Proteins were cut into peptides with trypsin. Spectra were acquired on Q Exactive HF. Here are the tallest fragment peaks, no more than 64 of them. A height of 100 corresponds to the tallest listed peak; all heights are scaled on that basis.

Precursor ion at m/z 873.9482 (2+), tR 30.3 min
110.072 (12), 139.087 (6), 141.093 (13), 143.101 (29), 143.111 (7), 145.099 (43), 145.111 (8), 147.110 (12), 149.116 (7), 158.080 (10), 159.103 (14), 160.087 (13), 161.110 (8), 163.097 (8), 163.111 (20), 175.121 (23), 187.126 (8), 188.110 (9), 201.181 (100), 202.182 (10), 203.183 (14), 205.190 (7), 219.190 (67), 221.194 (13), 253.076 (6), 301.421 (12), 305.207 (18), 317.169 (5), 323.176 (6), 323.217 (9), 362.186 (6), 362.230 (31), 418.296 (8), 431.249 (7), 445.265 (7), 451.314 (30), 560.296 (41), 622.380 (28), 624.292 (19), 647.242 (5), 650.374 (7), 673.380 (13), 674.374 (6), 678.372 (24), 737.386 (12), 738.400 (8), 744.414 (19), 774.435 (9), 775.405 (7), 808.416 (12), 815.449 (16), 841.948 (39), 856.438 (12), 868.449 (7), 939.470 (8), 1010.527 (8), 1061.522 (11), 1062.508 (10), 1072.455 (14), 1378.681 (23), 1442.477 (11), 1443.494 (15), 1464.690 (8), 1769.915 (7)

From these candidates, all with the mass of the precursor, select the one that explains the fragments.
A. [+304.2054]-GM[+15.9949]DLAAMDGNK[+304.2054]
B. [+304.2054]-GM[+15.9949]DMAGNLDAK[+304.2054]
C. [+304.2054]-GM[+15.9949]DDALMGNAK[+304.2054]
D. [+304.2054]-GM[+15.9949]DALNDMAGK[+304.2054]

A: [+304.2054]-GM[+15.9949]DLAAMDGNK[+304.2054]. b and y ions matched in the spectrum: 9 for A, 3 for B, 3 for C and 5 for D.

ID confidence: 99%
Fragment ions:
| m/z | ion |
|---|---|
| 451.314 | y1 |
| 622.380 | y3 |
| 868.449 | y5 |
| 939.470 | y6 |
| 1010.527 | y7 |
| 362.230 | b1 |
| 624.292 | b3 |
| 737.386 | b4 |
| 808.416 | b5 |
| 560.296 | b3-CH4SO |
| 673.380 | b4-CH4SO |
| 744.414 | b5-CH4SO |
| 815.449 | b6-CH4SO |
| 1061.522 | b8-CH4SO |
| 841.948 | precursor-CH4SO++ |